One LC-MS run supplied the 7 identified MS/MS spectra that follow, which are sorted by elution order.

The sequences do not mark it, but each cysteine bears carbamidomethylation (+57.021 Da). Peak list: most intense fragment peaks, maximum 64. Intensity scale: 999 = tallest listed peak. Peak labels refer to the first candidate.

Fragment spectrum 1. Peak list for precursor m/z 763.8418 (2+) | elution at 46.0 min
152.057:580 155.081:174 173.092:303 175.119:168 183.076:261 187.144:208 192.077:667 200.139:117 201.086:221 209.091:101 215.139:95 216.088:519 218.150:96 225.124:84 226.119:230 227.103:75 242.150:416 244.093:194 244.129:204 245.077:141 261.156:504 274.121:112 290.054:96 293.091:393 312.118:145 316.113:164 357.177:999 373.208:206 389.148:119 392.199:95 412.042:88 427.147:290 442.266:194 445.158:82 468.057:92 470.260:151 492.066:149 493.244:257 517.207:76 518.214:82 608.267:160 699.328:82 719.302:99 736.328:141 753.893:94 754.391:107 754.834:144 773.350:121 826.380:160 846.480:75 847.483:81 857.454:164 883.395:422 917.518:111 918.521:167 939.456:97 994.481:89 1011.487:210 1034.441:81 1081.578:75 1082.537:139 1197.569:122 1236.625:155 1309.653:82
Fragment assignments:
y2 261.16
y7 883.40
a2 173.09
b4-H2O 427.15
b2-H2O 183.08
y4 493.24
b2 201.09
y8 1011.49
y2-NH3 244.13
int AED 316.11
y5 608.27
b3-H2O 312.12
prec-H2O²⁺ 754.83
y6 736.33
y9 1082.54
y10 1197.57
b7-H2O 773.35
y6-NH3 719.30
y3 392.20
y8-NH3 994.48
b4 445.16
y12²⁺ 699.33
b9 1034.44
What it could be:
- EAEDAKFQDTMNK, 99%
Molecular formula: C63H99N17O25S
Protein's organism: Ruegeria pomeroyi

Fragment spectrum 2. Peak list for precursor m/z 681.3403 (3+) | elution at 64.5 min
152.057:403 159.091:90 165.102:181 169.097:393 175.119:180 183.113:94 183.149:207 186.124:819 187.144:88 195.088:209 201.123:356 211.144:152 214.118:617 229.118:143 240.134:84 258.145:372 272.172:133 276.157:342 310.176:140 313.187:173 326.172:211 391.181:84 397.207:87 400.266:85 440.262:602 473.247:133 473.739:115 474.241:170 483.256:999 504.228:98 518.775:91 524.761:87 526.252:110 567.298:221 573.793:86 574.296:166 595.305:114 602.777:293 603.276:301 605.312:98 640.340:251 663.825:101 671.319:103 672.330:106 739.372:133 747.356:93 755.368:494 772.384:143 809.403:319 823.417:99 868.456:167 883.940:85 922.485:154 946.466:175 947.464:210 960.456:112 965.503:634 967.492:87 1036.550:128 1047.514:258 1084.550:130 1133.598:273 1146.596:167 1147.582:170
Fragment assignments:
y8 922.49
y2 310.18
y5 595.31
y7 823.42
b10²⁺ 504.23
y17²⁺ 883.94
What it could be:
- FQGGHNAGHTLVIDGEVYK, 90%
Molecular formula: C91H136N26O28
Protein's organism: Ruegeria pomeroyi
Likely interfering peptide: NVVTHGFTLDEK/2 at m/z 680.35, with b2 214.12, b3 313.19, y3 391.18, y5 605.31, y7 809.40, y8 946.47, y9 1047.51

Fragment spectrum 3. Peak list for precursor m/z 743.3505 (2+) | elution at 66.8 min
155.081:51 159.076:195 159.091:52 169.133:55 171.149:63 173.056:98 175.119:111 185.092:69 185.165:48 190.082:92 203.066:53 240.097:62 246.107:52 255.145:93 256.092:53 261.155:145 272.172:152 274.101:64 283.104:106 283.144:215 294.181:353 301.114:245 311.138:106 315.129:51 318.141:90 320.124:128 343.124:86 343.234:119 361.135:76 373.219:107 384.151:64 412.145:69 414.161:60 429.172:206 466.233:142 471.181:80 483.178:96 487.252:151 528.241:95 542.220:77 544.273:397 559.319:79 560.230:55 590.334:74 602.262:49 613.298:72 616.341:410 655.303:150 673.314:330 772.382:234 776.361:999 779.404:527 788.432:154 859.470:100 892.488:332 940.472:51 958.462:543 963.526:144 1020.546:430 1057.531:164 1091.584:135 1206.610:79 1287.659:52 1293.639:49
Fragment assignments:
y9 958.46
y6 544.27
y7 673.31
b3 301.11
y8 772.38
b4 429.17
y10 1057.53
y5 487.25
y7-H2O 655.30
y3 261.16
b3-H2O 283.10
b2 173.06
b5 528.24
b4-NH3 412.15
imm W 159.09
What it could be:
- DGQQVWVEGPEGGK, 99%
Molecular formula: C64H96N18O23
Protein's organism: Ruegeria pomeroyi

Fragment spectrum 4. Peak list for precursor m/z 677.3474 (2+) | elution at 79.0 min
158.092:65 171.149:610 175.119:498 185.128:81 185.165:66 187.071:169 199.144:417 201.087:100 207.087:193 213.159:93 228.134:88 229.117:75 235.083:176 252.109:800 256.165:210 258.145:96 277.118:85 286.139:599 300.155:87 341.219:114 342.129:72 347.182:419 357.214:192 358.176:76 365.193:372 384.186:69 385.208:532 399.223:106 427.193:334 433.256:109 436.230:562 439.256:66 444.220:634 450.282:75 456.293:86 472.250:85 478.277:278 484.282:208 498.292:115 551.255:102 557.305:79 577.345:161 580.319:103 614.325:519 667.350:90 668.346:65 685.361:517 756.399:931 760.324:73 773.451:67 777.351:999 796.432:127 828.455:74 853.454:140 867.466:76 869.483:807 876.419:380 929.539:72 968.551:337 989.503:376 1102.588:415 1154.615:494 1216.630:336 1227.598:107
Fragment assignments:
y7 777.35
b2 252.11
y4 436.23
y1 175.12
b3-H2O 347.18
y10 1102.59
y8 876.42
y9 989.50
b3 365.19
y11 1216.63
b4 478.28
b2-NH3 235.08
b5 577.35
int NLL 341.22
y5 551.26
a4 450.28
y7-NH3 760.32
int PED 342.13
int LVPE 439.26
prec-H2O²⁺ 668.35
y1-NH3 158.09
What it could be:
- HNLLVPEDFGGR, 99%
Molecular formula: C60H92N18O18
Protein's organism: Ruegeria pomeroyi
Likely interfering peptide: VVGEVIAAGIPGDR/2 at m/z 676.88, with b2 199.14, b3 256.17, b4 385.21, y4 444.22, y5 557.31, y6 614.33, y7 685.36, y8 756.40, y9 869.48, y10 968.55, y12 1154.62

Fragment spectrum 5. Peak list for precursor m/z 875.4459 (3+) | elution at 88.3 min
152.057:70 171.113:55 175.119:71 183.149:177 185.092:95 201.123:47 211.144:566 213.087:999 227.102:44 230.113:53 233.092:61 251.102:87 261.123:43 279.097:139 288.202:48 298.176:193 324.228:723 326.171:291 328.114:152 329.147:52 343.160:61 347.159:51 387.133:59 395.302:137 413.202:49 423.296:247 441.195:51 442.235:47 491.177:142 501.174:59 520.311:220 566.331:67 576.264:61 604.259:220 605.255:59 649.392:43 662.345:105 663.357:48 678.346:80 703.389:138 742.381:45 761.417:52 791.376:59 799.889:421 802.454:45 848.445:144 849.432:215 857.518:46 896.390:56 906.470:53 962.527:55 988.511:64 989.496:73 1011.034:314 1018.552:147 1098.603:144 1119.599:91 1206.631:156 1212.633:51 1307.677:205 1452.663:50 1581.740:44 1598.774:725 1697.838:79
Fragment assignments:
y14 1598.77
int IPL 324.23
y14²⁺ 799.89
y18²⁺ 1011.03
int PDI 326.17
int PLIV 423.30
b5 604.26
y15²⁺ 849.43
int DPD 328.11
y10 1098.60
b4 491.18
b2 279.10
y6 703.39
a2 251.10
y15 1697.84
y5 566.33
a5 576.26
y14-NH3²⁺ 791.38
int PEC 387.13
int PECN 501.17
int DPDI 441.20
y11 1212.63
y7 802.45
y14-NH3 1581.74
int PDIPLI 649.39
What it could be:
- YDPDIPLIVPECNPQAVHGYAKK, 99%
Molecular formula: C119H182N30O35S
Protein's organism: Ruegeria pomeroyi

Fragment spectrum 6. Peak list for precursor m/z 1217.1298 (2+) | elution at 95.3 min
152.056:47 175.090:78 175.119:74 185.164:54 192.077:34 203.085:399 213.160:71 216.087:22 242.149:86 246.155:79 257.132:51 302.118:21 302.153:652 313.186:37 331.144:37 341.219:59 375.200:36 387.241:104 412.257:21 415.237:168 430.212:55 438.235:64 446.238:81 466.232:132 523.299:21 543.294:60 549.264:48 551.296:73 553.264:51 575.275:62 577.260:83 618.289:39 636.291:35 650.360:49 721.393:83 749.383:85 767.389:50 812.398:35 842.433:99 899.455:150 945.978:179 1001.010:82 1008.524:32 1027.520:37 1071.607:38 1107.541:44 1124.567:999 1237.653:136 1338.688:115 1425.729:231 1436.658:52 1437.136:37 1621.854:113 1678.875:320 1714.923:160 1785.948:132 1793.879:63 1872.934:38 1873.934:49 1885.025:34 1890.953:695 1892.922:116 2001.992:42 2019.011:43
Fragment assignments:
y11 1124.57
y19 1890.95
b3 302.15
b2 203.09
y17 1678.88
y14 1425.73
y19²⁺ 945.98
b4 415.24
y9 899.46
y12 1237.65
int PDGPV 466.23
y13 1338.69
y16 1621.85
a4 387.24
y8 842.43
int IQ 242.15
y20-H2O²⁺ 1001.01
y4 446.24
y2 246.16
a2 175.09
y1 175.12
int VI 213.16
y5 575.28
b5 543.29
int VIQ 341.22
int VI-CO 185.16
int PDGPVS 553.26
y19-NH3 1873.93
y11-NH3 1107.54
y20 2019.01
y20-NH3 2001.99
y19-H2O 1872.93
y10 1027.52
y3 375.20
b8 812.40
b10 1008.52
What it could be:
- AMVIQPDGPVSTLPQGPGIEAEAR, 99%
Molecular formula: C105H173N29O35S
Protein's organism: Ruegeria pomeroyi

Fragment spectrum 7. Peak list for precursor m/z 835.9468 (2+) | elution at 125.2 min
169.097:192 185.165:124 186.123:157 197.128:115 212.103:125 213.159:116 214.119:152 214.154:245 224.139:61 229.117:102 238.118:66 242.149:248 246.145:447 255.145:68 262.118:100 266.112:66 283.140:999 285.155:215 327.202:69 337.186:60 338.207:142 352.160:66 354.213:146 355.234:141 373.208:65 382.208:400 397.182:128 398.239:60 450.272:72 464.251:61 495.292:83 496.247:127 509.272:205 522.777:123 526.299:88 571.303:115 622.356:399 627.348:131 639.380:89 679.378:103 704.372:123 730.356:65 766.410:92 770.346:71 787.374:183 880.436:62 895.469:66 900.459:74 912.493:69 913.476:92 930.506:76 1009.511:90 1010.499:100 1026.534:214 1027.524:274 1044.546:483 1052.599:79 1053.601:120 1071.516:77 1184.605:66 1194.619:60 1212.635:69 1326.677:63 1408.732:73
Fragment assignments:
int NPA 283.14
b10 1044.55
y2 246.15
int PANV 382.21
b6-NH3 622.36
b10-NH3 1027.52
b2 242.15
a2 214.15
int LGN 285.16
b10-H2O 1026.53
b5-NH3 509.27
int PA 169.10
int NV-CO 186.12
int NV 214.12
b3-NH3 338.21
b3 355.23
y6 627.35
int NPAN 397.18
int NP 212.10
int VI-CO 185.17
int VI 213.16
b7-NH3 679.38
y2-NH3 229.12
int FN 262.12
b8-NH3 766.41
b9-NH3 913.48
b6 639.38
b5 526.30
int PANVI 495.29
b9 930.51
b14-NH3 1408.73
y3-H2O 327.20
b9-H2O 912.49
b12 1212.64
b13 1326.68
b2-H2O 224.14
int LLGN 398.24
b12-H2O 1194.62
What it could be:
- QLLGNLGSFNPANVIN, 99%
Molecular formula: C74H119N21O23
Protein's organism: Ruegeria pomeroyi

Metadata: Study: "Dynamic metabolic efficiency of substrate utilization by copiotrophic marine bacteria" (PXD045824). Organisms in this study: Alteromonas macleodii and Ruegeria pomeroyi DSS-3. Experimental condition: strain: DSS-3; material: cells; medium: glucose + acetate. Cleavage enzyme: trypsin. Acquisition instrument: Orbitrap Fusion.